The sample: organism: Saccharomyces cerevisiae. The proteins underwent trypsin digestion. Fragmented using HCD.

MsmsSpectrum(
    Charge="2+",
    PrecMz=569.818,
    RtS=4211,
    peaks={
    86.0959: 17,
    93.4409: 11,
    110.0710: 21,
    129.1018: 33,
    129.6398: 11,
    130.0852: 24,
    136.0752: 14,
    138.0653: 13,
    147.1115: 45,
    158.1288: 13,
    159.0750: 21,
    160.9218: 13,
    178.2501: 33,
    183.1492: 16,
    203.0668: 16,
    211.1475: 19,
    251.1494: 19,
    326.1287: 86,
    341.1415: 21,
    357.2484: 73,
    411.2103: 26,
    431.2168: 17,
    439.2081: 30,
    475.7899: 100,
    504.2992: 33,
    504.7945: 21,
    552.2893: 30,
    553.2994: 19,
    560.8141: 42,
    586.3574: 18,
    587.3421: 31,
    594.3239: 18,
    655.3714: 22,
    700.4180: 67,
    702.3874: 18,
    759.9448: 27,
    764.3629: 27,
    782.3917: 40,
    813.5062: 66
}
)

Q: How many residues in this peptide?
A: It has 10 residues.

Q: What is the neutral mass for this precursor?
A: 1137.621 Da = 2 × (m/z − 1.00728).

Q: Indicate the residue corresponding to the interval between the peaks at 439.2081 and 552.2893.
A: Subtraction gives 113.0812, which matches the residue mass of leucine or isoleucine (L/I) (113.0841).

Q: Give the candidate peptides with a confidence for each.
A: MGHLLTEPLK
Confidence in the match: 99%

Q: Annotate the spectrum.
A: 475.7899 y8²⁺ | 326.1287 b3 | 357.2484 y3 | 700.4180 y6 | 813.5062 y7 | 147.1115 y1 | 560.8141 p-H2O²⁺ | 782.3917 b7 | 504.2992 y9²⁺ | 129.1018 y1-H2O | 587.3421 y5 | 439.2081 b4 | 552.2893 b5 | 764.3629 b7-H2O | 130.0852 y1-NH3 | 110.0710 imm(H) | 251.1494 internal HL | 431.2168 b8-H2O²⁺ | 86.0959 imm(L/I)

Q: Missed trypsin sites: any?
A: No site was missed.

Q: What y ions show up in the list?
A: y1, y3, y5, y6, y7, y8 and y9.